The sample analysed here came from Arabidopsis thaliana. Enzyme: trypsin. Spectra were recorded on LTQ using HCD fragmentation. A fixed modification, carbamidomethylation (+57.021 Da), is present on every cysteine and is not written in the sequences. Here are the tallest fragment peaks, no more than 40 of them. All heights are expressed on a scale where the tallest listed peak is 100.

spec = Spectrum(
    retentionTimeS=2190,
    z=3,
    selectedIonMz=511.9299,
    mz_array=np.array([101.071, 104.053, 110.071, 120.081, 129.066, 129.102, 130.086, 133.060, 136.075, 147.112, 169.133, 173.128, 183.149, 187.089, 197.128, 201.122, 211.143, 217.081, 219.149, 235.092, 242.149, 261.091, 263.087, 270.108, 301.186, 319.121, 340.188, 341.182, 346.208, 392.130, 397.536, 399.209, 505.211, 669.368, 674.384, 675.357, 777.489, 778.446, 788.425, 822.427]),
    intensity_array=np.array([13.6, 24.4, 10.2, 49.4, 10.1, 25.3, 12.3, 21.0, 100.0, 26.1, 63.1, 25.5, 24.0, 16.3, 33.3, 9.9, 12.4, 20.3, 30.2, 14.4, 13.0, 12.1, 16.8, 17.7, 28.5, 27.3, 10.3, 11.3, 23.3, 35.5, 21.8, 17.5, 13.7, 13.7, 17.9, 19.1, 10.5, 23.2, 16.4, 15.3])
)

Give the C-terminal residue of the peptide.
The residue is lysine (K).

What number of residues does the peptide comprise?
Residues: 14.

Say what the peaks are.
147.112: y1, 346.208: y3, 674.384: y7, 788.425: y8, 263.087: b2, 392.130: b3, 505.211: b4, 129.102: y1-H2O, 130.086: y1-NH3, 235.092: a2, 101.071: imm. Q, 104.053: imm. M

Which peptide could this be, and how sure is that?
MMEIQINGGTIAQK, 99%

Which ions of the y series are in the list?
y1, y3, y7 and y8.

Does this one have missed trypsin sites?
Count: 0.

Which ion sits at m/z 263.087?
m/z 263.087, ion b2, the first 2 residues (MM), charge 1+.